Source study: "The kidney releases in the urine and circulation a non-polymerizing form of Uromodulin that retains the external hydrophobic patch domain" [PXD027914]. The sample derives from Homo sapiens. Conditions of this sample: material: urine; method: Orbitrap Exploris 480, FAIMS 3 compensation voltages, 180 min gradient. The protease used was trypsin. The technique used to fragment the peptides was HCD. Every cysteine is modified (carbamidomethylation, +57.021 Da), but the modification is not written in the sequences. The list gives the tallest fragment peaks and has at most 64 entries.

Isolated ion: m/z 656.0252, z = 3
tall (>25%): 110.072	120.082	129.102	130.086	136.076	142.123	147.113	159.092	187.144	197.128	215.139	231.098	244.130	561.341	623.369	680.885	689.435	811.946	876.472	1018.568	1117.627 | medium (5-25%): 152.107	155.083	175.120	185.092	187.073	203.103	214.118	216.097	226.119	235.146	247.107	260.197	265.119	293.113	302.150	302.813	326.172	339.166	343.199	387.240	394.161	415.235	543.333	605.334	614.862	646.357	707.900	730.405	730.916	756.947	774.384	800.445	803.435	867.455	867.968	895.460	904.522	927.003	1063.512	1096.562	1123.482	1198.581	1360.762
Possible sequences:
  LTEYVDKVNSQKPGFIK (prob. 99%)
Mods: none | Theoretical neutral mass: 1965.0571 Da | Bonds covered: 12 of 16 | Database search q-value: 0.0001 | Precursor neutral mass: 1965.054 Da
Marked peaks: 129.102 y1-H2O, 561.341 y5, 197.128 b2-H2O, 187.144 a2, 1117.627 y10, 147.113 y1, 1018.568 y9, 215.139 b2, 136.076 immonium Y, 811.946 y14++, 623.369 y11++, 680.885 y12++, 120.082 immonium F, 130.086 y1-NH3, 876.472 y15++, 231.098 internal-TE, 244.130 internal-DK, 689.435 y6, 203.103 internal-TE-CO, 293.113 internal-EY, 326.172 b3-H2O, 302.150 internal-PGF, 927.003 y16++, 394.161 internal-TEY, 867.968 y15-NH3++, 1360.762 y12, 904.522 y8, 265.119 internal-EY-CO, 803.435 y14-NH3++, 216.097 internal-SQ, 260.197 y2, 343.199 internal-VDK, 867.455 y15-H2O++, 614.862 y11-NH3++, 415.235 internal-PGFI, 214.118 internal-VN, 155.083 internal-PG